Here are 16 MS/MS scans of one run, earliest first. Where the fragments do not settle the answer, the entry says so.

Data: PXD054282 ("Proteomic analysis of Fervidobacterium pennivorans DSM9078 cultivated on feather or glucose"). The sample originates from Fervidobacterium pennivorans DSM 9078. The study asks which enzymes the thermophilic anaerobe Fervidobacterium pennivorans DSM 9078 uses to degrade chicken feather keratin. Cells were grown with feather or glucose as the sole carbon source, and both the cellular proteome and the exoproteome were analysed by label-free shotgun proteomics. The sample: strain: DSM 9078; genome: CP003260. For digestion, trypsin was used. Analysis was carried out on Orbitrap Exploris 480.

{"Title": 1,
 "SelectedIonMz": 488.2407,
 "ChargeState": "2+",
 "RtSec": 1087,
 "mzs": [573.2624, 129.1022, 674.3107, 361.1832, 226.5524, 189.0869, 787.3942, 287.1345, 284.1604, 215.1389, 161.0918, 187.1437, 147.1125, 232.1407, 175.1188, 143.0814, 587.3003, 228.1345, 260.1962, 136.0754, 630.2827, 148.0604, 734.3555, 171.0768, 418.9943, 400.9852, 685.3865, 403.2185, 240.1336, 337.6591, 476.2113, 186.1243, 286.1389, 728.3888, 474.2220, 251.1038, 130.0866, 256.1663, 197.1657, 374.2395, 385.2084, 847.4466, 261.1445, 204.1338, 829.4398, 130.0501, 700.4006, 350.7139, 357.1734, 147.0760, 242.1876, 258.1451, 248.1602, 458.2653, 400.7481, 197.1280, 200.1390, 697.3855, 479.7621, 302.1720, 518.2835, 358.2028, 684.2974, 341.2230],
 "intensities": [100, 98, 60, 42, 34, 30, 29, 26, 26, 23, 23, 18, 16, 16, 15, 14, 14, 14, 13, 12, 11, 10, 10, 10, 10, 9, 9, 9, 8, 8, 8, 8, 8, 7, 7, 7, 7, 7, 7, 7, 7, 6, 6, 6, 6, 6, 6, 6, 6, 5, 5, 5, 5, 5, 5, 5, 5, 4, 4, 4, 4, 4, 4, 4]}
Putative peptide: STITPDEGR, probability 99%
Identified fragments:
161.09 → a2
171.08 → b2-H2O
175.12 → y1
187.14 → internal-TI-CO
189.09 → b2
197.13 → internal-TI-H2O
215.14 → internal-TI
232.14 → y2
284.16 → b3-H2O
287.13 → y5++
302.17 → b3
337.66 → y6++
361.18 → y3
385.21 → b4-H2O
403.22 → b4
476.21 → y4
573.26 → y5
674.31 → y6
787.39 → y7

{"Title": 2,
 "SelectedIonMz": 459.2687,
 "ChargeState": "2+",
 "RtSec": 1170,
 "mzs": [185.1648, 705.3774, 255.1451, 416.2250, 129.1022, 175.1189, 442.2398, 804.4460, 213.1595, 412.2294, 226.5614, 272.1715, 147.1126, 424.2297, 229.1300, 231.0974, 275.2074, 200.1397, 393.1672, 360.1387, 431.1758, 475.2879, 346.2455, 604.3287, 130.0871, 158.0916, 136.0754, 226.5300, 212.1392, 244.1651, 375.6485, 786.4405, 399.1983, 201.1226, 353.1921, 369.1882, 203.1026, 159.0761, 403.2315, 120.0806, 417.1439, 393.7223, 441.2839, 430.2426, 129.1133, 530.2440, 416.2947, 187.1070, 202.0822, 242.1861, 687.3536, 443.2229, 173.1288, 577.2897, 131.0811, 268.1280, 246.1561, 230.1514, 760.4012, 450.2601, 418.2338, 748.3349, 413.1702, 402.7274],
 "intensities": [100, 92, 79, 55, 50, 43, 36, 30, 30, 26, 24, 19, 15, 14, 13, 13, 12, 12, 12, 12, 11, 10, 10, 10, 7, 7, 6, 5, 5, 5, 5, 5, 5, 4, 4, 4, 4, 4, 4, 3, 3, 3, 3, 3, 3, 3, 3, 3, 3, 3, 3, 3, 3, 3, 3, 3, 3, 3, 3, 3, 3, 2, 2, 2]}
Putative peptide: IVTEEAKK, probability 99%
Identified fragments:
129.10 → y1-H2O
130.09 → y1-NH3
147.11 → y1
185.16 → a2
213.16 → b2
275.21 → y2
346.25 → y3
353.19 → y6++
360.14 → internal-TEE
393.72 → y7-H2O++
402.73 → y7++
431.18 → internal-TEEA
450.26 → precursor-H2O++
475.29 → y4
604.33 → y5
705.38 → y6
786.44 → y7-H2O
804.45 → y7

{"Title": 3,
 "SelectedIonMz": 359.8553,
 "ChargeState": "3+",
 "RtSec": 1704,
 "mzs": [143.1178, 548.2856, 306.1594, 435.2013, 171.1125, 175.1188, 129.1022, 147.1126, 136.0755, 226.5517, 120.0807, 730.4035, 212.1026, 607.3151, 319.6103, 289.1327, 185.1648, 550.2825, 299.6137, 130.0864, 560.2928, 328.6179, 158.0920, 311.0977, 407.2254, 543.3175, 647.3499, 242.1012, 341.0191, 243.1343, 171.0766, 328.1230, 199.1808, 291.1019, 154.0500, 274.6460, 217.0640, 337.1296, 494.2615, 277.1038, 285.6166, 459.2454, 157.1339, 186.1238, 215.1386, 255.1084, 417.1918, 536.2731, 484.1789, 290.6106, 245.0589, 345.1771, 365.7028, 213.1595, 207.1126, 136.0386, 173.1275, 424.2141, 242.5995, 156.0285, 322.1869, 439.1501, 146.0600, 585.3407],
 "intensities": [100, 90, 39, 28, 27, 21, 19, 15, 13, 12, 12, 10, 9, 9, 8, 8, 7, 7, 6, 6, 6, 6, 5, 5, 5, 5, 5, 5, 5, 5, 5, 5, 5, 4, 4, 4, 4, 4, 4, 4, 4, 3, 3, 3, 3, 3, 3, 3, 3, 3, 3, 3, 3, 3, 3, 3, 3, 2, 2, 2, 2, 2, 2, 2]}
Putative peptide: LSM(+15.99)GLTHFR, probability 65%
Identified fragments:
120.08 → imm F
158.09 → y1-NH3
173.13 → a2
175.12 → y1
322.19 → y2
365.70 → y6++
459.25 → y3
560.29 → y4
730.40 → y6

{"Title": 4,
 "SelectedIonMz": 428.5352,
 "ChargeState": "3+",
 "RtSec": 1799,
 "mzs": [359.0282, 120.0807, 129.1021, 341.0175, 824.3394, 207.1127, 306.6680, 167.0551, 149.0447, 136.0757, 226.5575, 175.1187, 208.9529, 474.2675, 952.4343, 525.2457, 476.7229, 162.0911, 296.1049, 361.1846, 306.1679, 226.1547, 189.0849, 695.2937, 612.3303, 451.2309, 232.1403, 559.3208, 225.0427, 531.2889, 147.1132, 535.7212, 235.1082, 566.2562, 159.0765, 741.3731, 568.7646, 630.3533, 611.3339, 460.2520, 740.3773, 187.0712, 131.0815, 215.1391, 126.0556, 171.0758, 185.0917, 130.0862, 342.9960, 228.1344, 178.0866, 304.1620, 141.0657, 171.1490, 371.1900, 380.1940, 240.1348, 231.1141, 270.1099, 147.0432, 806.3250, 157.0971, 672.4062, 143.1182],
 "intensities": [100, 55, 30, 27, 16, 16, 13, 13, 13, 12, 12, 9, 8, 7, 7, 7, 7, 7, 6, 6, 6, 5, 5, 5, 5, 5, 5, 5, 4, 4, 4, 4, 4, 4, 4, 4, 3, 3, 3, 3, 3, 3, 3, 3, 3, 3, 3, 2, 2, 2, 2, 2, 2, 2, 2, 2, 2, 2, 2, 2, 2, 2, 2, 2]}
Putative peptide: FSPKEEDFER, probability 99%
Identified fragments:
120.08 → imm F
175.12 → y1
207.11 → a2
235.11 → b2
304.16 → y2
451.23 → y3
460.25 → b4
476.72 → y7++
525.25 → y8++
566.26 → y4
568.76 → y9++
695.29 → y5
806.33 → y6-H2O
824.34 → y6
952.43 → y7

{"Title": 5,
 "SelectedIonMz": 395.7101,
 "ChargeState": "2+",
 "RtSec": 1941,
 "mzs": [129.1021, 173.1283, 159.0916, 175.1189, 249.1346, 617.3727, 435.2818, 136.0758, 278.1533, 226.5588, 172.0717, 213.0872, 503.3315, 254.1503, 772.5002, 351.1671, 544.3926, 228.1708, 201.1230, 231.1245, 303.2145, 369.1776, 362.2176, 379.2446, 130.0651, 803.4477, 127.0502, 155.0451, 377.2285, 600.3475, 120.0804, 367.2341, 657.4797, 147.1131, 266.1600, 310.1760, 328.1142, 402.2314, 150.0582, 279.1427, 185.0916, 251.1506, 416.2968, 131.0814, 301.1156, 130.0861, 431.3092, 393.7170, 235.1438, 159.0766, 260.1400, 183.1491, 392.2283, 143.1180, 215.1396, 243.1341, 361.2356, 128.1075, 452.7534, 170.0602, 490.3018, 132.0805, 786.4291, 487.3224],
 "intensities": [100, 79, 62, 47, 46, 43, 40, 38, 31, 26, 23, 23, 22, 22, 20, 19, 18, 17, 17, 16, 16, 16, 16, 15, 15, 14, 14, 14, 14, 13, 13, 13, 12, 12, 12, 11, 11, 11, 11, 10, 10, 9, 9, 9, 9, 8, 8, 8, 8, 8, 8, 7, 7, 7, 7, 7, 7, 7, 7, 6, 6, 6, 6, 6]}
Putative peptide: GNEIVKM, probability 60%
Identified fragments:
150.06 → y1
155.05 → b2-NH3
172.07 → b2
278.15 → y2
301.12 → b3
310.18 → y5++
377.23 → y3
490.30 → y4

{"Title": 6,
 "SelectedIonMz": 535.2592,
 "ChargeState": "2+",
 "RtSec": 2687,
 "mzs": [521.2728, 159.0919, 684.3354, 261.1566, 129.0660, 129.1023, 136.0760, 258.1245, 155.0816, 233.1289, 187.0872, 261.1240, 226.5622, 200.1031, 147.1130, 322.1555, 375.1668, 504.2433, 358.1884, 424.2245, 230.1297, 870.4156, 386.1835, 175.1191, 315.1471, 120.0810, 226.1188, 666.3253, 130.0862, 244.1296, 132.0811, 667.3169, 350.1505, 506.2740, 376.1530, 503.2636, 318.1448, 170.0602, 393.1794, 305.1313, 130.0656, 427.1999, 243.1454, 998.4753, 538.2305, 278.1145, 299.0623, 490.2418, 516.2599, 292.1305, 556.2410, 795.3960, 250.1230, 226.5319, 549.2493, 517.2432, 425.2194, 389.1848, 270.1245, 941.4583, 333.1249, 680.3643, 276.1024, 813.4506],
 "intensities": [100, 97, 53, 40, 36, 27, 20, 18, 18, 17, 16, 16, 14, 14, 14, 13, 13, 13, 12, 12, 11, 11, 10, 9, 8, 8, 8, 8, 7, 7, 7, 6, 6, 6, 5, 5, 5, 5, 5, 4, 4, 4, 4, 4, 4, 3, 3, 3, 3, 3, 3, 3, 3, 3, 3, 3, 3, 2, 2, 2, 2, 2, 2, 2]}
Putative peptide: AGAWYPYNK, probability 99%
Identified fragments:
129.07 → b2
129.10 → y1-H2O
130.09 → y1-NH3
136.08 → imm Y
147.11 → y1
159.09 → imm W
200.10 → b3
230.13 → internal-AW-CO
233.13 → internal-YP-CO
243.15 → y2-H2O
244.13 → y2-NH3
258.12 → internal-AW
261.12 → internal-YP
261.16 → y2
278.11 → internal-YN
315.15 → internal-GAW
322.16 → internal-WY-CO
350.15 → internal-WY
358.19 → a4
375.17 → internal-PYN
386.18 → b4
424.22 → y3
427.20 → y6-NH3++
503.26 → y4-H2O
504.24 → y4-NH3
521.27 → y4
538.23 → internal-YPYN
549.25 → b5
684.34 → y5
870.42 → y6
941.46 → y7
998.48 → y8

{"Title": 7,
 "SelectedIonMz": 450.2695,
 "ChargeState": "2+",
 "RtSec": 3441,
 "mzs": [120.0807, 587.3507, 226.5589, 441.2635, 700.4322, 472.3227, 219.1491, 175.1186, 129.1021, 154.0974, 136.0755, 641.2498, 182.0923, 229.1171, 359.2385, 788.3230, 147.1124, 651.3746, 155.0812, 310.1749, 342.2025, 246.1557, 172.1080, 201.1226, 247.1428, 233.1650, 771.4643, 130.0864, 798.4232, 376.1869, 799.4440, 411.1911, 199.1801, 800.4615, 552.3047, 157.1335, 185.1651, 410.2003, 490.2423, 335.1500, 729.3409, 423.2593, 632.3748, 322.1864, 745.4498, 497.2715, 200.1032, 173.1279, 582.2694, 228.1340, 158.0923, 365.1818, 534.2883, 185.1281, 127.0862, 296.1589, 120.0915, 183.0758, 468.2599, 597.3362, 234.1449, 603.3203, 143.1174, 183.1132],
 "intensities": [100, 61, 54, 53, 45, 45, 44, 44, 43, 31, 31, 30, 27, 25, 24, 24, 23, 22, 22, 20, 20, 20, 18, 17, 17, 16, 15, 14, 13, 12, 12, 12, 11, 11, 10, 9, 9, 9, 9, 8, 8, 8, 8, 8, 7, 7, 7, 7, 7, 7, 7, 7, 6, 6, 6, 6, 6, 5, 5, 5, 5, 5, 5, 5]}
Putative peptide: QALDLLAR, probability 99%
Identified fragments:
158.09 → y1-NH3
172.11 → a2
175.12 → y1
182.09 → b2-H2O
183.08 → b2-NH3
200.10 → b2
246.16 → y2
296.16 → b3-NH3
342.20 → y6-NH3++
359.24 → y3
410.20 → b4-H2O
411.19 → b4-NH3
441.26 → precursor-H2O++
472.32 → y4
587.35 → y5
700.43 → y6
771.46 → y7

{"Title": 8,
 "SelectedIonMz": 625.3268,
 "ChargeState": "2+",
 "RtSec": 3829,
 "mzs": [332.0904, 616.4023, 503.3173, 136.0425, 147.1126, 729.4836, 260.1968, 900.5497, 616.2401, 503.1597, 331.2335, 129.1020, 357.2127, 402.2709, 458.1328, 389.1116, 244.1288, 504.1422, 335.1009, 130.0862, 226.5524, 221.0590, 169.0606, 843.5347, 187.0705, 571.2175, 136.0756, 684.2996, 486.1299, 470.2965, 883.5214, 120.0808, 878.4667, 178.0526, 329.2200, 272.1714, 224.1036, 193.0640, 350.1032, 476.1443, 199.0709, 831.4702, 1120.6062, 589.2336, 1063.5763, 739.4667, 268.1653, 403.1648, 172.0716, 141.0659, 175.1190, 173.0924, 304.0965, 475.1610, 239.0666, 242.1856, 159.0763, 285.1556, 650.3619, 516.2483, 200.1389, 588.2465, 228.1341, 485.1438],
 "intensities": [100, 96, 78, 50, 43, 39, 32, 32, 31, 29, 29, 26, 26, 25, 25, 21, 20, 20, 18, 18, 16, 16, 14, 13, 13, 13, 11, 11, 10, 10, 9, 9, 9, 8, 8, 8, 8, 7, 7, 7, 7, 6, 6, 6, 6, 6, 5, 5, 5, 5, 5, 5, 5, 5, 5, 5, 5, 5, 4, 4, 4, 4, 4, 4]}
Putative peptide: EGM(+31.99)GNIITAALK, probability 90%
Identified fragments:
129.10 → y1-H2O
130.09 → y1-NH3
147.11 → y1
159.08 → a2
169.06 → b2-H2O
172.07 → internal-GN
173.09 → internal-TA
187.07 → b2
193.06 → internal-GM(+31.99)-CO
200.14 → internal-NI-CO
221.06 → internal-GM(+31.99)
228.13 → internal-NI
242.19 → y2-H2O
244.13 → internal-TAA
260.20 → y2
285.16 → internal-GNI
331.23 → y3
332.09 → b3-H2O
335.10 → internal-M(+31.99)GN
350.10 → b3
357.21 → internal-ITAA
389.11 → b4-H2O
402.27 → y4
503.16 → b5-H2O
503.32 → y5
504.14 → b5-NH3
616.24 → b6-H2O
616.40 → y6
729.48 → y7
843.53 → y8
883.52 → y9-NH3
900.55 → y9
1063.58 → y10
1120.61 → y11

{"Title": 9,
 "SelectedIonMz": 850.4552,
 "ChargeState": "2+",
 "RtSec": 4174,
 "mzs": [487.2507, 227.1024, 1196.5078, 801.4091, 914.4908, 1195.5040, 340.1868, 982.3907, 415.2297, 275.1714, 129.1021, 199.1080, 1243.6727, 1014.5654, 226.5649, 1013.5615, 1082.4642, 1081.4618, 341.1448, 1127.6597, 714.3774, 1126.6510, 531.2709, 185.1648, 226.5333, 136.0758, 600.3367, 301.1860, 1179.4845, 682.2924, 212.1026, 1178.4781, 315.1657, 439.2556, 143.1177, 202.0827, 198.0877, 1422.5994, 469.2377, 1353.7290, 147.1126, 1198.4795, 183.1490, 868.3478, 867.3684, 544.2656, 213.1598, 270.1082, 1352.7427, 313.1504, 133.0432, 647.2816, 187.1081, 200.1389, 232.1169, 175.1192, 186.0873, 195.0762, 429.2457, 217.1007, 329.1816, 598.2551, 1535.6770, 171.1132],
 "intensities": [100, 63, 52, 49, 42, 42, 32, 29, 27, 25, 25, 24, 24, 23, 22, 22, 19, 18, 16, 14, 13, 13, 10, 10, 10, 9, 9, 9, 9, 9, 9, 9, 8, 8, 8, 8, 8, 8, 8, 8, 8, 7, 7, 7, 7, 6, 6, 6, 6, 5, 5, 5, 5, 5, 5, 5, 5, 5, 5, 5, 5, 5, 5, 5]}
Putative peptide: GTGIQPINLYVEPGNK, probability 75%
Identified fragments:
129.10 → y1-H2O
136.08 → imm Y
147.11 → y1
198.09 → b3-H2O
301.19 → a4
329.18 → b4
415.23 → y4
1243.67 → y11

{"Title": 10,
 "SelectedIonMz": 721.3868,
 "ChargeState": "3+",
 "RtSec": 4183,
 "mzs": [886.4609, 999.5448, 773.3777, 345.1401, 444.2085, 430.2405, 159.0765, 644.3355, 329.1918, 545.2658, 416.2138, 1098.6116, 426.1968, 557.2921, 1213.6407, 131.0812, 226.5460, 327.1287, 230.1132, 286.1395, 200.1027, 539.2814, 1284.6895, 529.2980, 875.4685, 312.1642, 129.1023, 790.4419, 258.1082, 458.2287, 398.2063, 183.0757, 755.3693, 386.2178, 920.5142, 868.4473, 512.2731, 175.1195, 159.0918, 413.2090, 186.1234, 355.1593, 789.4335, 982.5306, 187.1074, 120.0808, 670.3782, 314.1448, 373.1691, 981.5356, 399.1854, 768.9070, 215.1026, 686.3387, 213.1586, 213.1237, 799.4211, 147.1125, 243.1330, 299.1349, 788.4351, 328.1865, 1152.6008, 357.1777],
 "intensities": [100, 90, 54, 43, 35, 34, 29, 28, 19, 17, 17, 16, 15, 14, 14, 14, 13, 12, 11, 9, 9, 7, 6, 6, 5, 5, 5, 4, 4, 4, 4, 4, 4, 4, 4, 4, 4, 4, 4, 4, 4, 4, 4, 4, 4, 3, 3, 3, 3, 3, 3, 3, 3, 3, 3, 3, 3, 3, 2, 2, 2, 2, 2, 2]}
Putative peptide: AQNVTIEVSDGKGGIANLTFK, probability 60%
Identified fragments:
120.08 → imm F
129.10 → y1-H2O
147.11 → y1
183.08 → b2-NH3
200.10 → b2
314.14 → b3
413.21 → b4
875.47 → y17++
920.51 → y9

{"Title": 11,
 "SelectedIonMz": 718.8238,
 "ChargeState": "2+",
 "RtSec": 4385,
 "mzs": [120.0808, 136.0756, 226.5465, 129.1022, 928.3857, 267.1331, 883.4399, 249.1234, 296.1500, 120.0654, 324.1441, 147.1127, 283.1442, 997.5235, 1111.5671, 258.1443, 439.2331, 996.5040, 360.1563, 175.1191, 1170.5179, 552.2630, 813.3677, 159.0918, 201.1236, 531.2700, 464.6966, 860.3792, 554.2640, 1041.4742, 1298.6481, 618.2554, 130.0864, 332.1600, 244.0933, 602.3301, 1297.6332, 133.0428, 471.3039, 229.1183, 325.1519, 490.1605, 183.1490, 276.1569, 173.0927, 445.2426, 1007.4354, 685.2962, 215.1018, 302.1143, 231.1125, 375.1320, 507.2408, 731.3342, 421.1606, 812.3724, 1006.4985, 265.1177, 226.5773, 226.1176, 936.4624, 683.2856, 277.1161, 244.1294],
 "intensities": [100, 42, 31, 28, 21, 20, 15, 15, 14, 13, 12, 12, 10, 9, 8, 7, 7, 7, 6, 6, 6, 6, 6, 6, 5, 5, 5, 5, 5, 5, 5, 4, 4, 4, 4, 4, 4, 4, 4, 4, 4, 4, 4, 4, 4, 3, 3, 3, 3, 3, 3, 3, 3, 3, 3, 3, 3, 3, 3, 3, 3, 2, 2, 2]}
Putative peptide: YFKDMQDIEFT, probability 99%
Identified fragments:
120.07 → y1
120.08 → imm F
136.08 → imm Y
201.12 → internal-DI-CO
229.12 → internal-DI
244.09 → internal-QD
244.13 → internal-KD
249.12 → y2-H2O
267.13 → y2
277.12 → internal-EF
283.14 → a2
375.13 → internal-DMQ
439.23 → b3
464.70 → b7++
490.16 → internal-DMQD
554.26 → b4
685.30 → b5
813.37 → b6
928.39 → b7
1041.47 → b8
1170.52 → b9

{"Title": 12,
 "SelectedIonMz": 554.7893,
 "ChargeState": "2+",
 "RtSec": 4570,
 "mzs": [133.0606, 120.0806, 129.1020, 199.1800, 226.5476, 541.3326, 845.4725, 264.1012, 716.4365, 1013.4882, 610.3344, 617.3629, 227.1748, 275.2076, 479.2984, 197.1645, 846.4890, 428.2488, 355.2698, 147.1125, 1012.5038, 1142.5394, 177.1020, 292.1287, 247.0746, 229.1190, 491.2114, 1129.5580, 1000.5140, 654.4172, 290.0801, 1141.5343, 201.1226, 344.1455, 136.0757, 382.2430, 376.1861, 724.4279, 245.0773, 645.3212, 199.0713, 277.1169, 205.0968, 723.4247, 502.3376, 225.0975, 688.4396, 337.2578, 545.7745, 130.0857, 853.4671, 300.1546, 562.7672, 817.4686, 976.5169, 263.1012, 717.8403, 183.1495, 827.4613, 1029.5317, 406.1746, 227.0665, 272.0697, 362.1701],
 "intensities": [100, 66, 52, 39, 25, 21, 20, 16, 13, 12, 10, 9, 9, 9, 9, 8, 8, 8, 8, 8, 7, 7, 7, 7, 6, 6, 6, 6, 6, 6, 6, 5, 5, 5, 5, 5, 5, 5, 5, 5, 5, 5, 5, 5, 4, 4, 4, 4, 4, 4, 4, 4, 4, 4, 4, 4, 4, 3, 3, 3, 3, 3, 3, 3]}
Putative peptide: KLIFDVEMN, probability 99%
Identified fragments:
120.08 → imm F
133.06 → y1
247.07 → y2-NH3
264.10 → y2
337.26 → b3-H2O
344.15 → internal-DVE
355.27 → b3
362.17 → internal-FDV
376.19 → internal-IFD
491.21 → internal-FDVE
502.34 → b4
617.36 → b5
688.44 → a6
716.44 → b6
827.46 → b7-H2O
845.47 → b7
976.52 → b8

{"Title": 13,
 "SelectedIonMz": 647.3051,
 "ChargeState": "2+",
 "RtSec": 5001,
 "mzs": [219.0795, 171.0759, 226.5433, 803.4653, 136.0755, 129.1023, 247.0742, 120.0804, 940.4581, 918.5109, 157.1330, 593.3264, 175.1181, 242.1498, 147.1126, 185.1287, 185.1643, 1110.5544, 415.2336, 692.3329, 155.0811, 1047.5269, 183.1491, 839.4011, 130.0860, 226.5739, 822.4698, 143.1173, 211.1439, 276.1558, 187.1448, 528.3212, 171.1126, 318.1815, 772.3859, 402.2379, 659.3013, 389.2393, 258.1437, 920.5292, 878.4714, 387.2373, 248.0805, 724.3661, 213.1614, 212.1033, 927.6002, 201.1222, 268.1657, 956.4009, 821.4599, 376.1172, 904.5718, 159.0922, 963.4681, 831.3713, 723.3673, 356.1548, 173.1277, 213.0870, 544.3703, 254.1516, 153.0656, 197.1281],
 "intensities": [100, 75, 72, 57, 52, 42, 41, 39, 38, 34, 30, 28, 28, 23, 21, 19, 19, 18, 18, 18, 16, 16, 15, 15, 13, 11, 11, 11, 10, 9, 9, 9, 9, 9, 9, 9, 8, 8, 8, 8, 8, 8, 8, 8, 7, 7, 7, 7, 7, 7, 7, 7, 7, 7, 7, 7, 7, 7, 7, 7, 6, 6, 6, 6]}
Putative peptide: DMEDPIGFIEK, probability 99%
Identified fragments:
120.08 → imm F
129.10 → y1-H2O
130.09 → y1-NH3
147.11 → y1
219.08 → a2
247.07 → b2
248.08 → b2 isotope
258.14 → y2-H2O
268.17 → internal-PIG
276.16 → y2
318.18 → internal-IGF
376.12 → b3
389.24 → y3
402.24 → y7++
415.23 → internal-PIGF
528.32 → internal-PIGFI
593.33 → y5
803.47 → y7
1047.53 → y9

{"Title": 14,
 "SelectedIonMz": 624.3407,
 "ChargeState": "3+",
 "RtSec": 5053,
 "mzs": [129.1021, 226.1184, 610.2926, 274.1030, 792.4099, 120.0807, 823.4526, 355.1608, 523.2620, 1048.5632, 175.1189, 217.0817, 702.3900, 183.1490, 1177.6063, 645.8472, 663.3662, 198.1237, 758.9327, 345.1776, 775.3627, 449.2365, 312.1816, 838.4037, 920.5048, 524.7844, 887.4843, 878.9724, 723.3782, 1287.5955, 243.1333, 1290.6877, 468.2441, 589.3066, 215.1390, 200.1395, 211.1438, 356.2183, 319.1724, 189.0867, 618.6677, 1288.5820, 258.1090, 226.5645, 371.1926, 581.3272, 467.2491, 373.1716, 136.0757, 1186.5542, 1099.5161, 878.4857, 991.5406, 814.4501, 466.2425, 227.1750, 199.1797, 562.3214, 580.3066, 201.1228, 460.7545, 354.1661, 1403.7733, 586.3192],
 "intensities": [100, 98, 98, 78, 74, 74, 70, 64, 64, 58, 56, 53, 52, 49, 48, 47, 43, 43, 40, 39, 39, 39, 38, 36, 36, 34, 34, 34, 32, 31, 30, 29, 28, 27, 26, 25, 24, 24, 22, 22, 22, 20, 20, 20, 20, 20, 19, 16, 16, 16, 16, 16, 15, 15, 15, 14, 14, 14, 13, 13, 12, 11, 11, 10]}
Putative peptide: PQEILLEGAKETIHHR, probability 99%
Identified fragments:
175.12 → y1
198.12 → a2
199.18 → internal-IL-CO
200.14 → internal-AK
215.14 → internal-TI
226.12 → b2
227.18 → internal-IL
243.13 → internal-EI
258.11 → internal-QE
355.16 → b3
356.22 → internal-EIL
371.19 → internal-QEI
449.24 → y3
460.75 → y7++
468.24 → b4
524.78 → y9++
562.32 → y4
580.31 → y10-H2O++
581.33 → b5
589.31 → y10++
618.67 → precursor-NH3+++
645.85 → y11++
663.37 → y5
702.39 → y12++
758.93 → y13++
792.41 → y6
814.45 → y14-H2O++
823.45 → b7
878.49 → y15-H2O++
878.97 → y15-NH3++
887.48 → y15++
920.50 → y7
991.54 → y8
1048.56 → y9
1177.61 → y10
1290.69 → y11
1403.77 → y12

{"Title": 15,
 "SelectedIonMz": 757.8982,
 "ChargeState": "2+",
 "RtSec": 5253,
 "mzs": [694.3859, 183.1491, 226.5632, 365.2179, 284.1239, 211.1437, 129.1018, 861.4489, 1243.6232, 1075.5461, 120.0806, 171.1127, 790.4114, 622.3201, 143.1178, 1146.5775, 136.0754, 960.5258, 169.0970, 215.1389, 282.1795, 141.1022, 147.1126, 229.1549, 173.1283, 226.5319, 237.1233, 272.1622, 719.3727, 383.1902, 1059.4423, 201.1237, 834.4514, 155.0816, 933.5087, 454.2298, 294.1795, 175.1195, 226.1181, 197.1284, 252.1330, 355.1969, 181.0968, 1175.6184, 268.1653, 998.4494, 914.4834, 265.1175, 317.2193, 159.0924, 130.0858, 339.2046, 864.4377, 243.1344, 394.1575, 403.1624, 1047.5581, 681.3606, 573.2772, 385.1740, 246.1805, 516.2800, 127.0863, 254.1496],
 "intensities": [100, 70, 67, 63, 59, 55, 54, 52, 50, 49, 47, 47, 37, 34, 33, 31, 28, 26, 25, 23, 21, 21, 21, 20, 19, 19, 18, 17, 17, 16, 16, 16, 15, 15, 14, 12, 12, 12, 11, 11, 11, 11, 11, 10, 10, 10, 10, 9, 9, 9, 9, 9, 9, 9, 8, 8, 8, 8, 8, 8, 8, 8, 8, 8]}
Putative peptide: GLTPADVAAC(+57.02)LEAVK, probability 99%
Identified fragments:
129.10 → y1-H2O
130.09 → y1-NH3
143.12 → a2
147.11 → y1
171.11 → b2
229.15 → y2-NH3
246.18 → y2
254.15 → b3-H2O
272.16 → b3
284.12 → internal-PAD
317.22 → y3
383.19 → internal-PADV
385.17 → internal-TPAD
403.16 → internal-C(+57.02)LE
454.23 → internal-PADVA
622.32 → y12++
719.37 → y6
790.41 → y7
861.45 → y8
960.53 → y9
1075.55 → y10
1146.58 → y11
1243.62 → y12

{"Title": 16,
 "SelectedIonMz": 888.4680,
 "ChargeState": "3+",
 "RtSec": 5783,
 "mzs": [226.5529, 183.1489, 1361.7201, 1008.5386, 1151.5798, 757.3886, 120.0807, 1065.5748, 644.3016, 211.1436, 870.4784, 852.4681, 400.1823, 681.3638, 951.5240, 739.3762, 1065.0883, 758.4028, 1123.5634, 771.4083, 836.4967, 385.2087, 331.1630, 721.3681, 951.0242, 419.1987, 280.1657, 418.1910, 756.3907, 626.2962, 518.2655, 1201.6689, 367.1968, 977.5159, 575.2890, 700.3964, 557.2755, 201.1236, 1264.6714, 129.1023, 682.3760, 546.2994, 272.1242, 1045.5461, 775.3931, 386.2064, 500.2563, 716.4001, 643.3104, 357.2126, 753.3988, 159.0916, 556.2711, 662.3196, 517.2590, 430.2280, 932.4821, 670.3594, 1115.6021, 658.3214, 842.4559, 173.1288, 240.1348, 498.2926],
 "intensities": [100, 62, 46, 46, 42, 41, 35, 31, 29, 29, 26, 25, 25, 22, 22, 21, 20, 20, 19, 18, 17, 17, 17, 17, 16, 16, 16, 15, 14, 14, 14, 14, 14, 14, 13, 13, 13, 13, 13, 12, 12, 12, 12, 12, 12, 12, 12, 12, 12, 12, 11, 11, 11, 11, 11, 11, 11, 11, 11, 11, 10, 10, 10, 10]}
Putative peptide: VGDIIVKEGEWLSIDGTTGEVFLGK isolated at M+1, probability 90%
Identified fragments:
120.08 → imm F
129.10 → a2
159.09 → imm W
272.12 → b3
357.21 → a4
367.20 → b4-H2O
385.21 → b4
498.29 → b5
951.52 → y9
1008.54 → y10
1123.56 → y11